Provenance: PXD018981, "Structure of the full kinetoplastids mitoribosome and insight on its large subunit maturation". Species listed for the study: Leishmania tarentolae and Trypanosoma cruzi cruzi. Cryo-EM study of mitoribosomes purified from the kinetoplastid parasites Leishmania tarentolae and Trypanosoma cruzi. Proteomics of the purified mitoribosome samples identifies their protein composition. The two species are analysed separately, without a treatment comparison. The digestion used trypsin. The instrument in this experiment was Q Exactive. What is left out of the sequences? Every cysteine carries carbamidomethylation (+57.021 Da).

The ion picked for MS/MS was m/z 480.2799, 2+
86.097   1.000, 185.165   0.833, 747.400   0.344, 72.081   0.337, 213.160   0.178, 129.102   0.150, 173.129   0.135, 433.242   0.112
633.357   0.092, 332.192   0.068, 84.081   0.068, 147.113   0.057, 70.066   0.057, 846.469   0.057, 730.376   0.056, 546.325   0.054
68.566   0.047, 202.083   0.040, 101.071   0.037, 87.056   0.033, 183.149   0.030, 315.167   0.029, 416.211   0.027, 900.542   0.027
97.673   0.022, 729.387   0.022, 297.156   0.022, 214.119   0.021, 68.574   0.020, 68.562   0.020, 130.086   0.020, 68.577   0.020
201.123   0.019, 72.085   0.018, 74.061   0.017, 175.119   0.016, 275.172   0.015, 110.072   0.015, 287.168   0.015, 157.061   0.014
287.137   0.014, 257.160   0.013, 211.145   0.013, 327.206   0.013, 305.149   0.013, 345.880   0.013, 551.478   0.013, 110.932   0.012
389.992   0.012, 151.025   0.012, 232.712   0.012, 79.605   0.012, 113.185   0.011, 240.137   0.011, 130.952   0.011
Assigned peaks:
mz,ion
147.113,y1
275.172,y2
332.192,y3
433.242,y4
546.325,y5
633.357,y6
747.400,y7
846.469,y8
213.160,b2
327.206,b3
129.102,y1-18
130.086,y1-17
257.160,y2-18
315.167,y3-17
416.211,y4-17
729.387,y7-18
730.376,y7-17
185.165,a2
173.129,int. SL-28
201.123,int. SL
202.083,int. NS
214.119,int. VN
287.137,int. TGQ
72.081,imm. V
74.061,imm. T
84.081,imm. K-17
86.097,imm. L/I
87.056,imm. N
101.071,imm. Q
Top candidate: LVNSLTGQK
Chance of being right: 99%
Modifications: none; Elemental formula: C41H74N12O14; Calculated monoisotopic mass: 958.5447 Da; Precursor error: +0.5 ppm; Share of listed intensity explained: 89%; Bond coverage: 8 of 8; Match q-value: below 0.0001; Taxon: Leishmania tarentolae; Residues the ladder does not order: none